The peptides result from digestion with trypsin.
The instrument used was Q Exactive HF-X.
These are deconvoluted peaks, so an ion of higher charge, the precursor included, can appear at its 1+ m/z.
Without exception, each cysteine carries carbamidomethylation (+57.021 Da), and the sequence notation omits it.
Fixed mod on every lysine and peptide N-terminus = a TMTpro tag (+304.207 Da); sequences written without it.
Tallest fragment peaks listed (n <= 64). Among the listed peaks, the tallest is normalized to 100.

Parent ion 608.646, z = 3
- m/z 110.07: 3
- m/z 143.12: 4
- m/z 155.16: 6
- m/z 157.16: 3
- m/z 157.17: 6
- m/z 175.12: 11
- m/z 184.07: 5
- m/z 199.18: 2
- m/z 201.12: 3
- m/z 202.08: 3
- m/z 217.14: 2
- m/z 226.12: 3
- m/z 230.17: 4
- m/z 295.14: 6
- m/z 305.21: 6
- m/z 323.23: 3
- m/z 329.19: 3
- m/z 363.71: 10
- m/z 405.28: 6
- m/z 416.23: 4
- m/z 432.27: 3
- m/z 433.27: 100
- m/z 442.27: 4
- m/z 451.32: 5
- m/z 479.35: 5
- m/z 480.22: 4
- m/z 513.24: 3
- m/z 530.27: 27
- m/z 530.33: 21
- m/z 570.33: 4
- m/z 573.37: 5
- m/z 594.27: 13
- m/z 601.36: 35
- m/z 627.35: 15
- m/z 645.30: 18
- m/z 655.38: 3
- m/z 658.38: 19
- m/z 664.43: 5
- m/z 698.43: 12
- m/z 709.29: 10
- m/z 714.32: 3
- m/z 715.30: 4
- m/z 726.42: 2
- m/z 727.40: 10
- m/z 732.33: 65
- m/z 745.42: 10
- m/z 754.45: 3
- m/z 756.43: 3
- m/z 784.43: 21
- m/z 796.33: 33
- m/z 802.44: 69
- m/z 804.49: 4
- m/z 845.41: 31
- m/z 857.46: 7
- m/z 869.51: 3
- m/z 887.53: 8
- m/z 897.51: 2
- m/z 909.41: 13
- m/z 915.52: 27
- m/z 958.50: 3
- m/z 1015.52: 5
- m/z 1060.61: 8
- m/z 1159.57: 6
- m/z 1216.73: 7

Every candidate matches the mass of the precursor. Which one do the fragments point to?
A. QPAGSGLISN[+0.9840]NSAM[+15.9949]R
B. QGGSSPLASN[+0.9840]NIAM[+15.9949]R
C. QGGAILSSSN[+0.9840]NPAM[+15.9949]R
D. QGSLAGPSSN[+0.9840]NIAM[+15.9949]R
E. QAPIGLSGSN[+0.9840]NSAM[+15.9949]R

Best fit: A
Matched b and y ions per candidate: 13 for A, 2 for B, 2 for C, 4 for D and 7 for E.

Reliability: almost certain, 98%
Assigned peaks: 175.12 [y1]; 184.07 [int NS-18]; 201.12 [int IS]; 202.08 [int NS]; 226.12 [int PAG]; 305.21 [intact tag]; 329.19 [y3-64]; 405.28 [a1]; 416.23 [y4-64]; 433.27 [b1]; 480.22 [y4]; 530.27 [y5-64]; 530.33 [b2]; 573.37 [a3]; 594.27 [y5]; 601.36 [b3]; 645.30 [y6-64]; 658.38 [b4]; 709.29 [y6]; 727.40 [b5-18]; 732.33 [y7-64]; 745.42 [b5]; 784.43 [b6-18]; 796.33 [y7]; 802.44 [b6]; 845.41 [y8-64]; 887.53 [a7]; 897.51 [b7-18]; 909.41 [y8]; 915.52 [b7]; 958.50 [y9-64]; 1015.52 [y10-64]; 1159.57 [y12-64]